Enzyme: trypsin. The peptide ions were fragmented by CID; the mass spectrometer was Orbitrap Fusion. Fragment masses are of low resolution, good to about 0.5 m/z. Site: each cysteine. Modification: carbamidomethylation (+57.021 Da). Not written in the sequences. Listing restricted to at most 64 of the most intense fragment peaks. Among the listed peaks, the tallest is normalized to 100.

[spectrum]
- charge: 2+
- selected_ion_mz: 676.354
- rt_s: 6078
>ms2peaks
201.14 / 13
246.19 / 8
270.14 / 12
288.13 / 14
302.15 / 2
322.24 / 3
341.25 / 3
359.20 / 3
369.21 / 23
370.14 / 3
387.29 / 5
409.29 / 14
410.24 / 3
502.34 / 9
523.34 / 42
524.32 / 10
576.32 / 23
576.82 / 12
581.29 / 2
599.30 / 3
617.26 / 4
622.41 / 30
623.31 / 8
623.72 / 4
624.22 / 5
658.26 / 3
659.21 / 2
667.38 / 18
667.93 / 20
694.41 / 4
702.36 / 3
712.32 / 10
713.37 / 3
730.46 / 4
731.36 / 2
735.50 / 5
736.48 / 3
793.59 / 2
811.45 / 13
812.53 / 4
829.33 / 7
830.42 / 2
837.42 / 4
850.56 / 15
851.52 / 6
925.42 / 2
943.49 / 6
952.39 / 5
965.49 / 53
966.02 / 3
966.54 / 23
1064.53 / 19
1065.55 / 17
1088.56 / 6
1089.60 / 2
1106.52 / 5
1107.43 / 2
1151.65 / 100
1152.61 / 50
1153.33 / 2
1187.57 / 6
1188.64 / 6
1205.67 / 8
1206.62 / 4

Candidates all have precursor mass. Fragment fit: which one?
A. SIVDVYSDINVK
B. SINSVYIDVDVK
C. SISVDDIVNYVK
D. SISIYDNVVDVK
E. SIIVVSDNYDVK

C, namely SISVDDIVNYVK. Matches among the b and y ions: 6 for A, 7 for B, 20 for C, 9 for D and 8 for E.

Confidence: firm
Fragment assignments:
- b2, 201.14
- y2, 246.19
- b3-H2O, 270.14
- b3, 288.13
- a4, 359.20
- b4-H2O, 369.21
- b4-H2O isotope, 370.14
- b4, 387.29
- y3, 409.29
- y3 isotope, 410.24
- b5, 502.34
- y4, 523.34
- y4 isotope, 524.32
- y10²⁺, 576.32
- b6-H2O, 599.30
- b6, 617.26
- y5, 622.41
- y5 isotope, 623.31
- parent-H2O²⁺, 667.38
- b7-H2O, 712.32
- b7-H2O isotope, 713.37
- b7, 730.46
- b7 isotope, 731.36
- y6, 735.50
- y6 isotope, 736.48
- b8-H2O, 811.45
- b8-H2O isotope, 812.53
- b8, 829.33
- b8 isotope, 830.42
- y7, 850.56
- y7 isotope, 851.52
- b9-H2O, 925.42
- b9, 943.49
- y8, 965.49
- y9, 1064.53
- b10-H2O, 1088.56
- b10, 1106.52
- b10 isotope, 1107.43
- y10, 1151.65
- y10 isotope, 1152.61
- b11-H2O, 1187.57
- b11, 1205.67
- b11 isotope, 1206.62